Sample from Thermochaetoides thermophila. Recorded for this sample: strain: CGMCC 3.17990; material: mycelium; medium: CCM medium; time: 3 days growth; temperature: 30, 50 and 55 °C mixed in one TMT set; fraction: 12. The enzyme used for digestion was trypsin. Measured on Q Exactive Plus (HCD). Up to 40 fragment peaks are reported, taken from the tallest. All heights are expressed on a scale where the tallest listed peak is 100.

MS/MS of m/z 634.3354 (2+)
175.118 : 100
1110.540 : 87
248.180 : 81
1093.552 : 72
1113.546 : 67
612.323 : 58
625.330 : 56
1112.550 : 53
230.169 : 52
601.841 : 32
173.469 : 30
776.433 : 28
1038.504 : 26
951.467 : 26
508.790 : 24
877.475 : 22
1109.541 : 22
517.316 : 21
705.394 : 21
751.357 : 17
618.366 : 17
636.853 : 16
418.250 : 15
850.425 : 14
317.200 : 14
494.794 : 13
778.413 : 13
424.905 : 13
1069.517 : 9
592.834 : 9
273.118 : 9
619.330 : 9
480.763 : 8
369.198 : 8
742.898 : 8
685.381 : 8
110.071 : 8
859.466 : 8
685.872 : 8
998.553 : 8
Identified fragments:
175.12 y1
230.17 tag ion
273.12 y2-NH3
317.20 b1
418.25 b2
517.32 b3
618.37 b4
625.33 parent-H2O 2+
705.39 b5
751.36 y7
776.43 b6
850.43 y8
859.47 b7-H2O
877.48 b7
951.47 y9
1093.55 b9
Leading candidate: [+229.1629]-STVTSATTDR
How sure: 99%
Could also be: n/a
Mods: a TMT 6/10/11-plex tag on the N-terminus; Bond coverage: 8 of 9; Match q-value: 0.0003; Protein: Uncharacterized protein (CTHT_0029570, G0S8E2)